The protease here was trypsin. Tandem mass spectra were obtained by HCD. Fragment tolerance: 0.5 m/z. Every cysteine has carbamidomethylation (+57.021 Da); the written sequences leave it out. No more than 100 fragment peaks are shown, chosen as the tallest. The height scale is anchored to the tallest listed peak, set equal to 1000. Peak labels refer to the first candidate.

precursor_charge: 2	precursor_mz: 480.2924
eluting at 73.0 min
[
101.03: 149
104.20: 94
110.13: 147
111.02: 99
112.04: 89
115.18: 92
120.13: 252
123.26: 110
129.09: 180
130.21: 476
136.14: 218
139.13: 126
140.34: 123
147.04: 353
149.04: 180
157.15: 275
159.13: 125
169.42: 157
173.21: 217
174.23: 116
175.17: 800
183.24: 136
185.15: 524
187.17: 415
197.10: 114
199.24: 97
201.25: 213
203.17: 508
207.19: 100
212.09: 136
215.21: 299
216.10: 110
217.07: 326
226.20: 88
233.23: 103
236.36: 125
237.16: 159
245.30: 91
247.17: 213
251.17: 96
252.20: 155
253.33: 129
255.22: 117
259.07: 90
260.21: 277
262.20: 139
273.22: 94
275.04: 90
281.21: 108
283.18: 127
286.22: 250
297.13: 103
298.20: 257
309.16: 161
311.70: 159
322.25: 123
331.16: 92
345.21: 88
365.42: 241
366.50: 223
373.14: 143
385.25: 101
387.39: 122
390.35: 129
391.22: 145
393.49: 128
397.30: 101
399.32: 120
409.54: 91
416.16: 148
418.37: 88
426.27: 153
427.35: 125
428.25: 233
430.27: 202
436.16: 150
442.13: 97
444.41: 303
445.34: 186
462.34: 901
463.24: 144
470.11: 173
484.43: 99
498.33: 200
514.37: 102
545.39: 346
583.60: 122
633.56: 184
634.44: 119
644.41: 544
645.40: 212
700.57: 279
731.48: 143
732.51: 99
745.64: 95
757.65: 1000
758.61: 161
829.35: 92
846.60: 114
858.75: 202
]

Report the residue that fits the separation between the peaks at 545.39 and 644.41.
The gap comes to 99.02. The residue that fits is valine (V), residue mass 99.07.

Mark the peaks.
y1 +K = 147.04 | y2 +L = 260.21 | y4 +GL = 430.27 | y5 +D = 545.39 | y6 +V = 644.41 | y7 +L = 757.65 | b2 +TT = 203.17 | b2-H2O = 185.15 | b3-H2O = 298.20 | b4-H2O = 397.30 | a2 = 175.17 | y6+i = 645.40 | y7+i = 758.61

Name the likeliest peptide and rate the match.
TTLVDGLLK 0.99

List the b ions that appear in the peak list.
b2.

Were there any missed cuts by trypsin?
No site was missed.

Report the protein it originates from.
Large ribosomal subunit assembly factor BipA (bipA, Q9RV32), residues 17 to 25.

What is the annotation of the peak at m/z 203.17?
The peak at m/z 203.17 is b2: the first 2 residues (TT), charge 1+.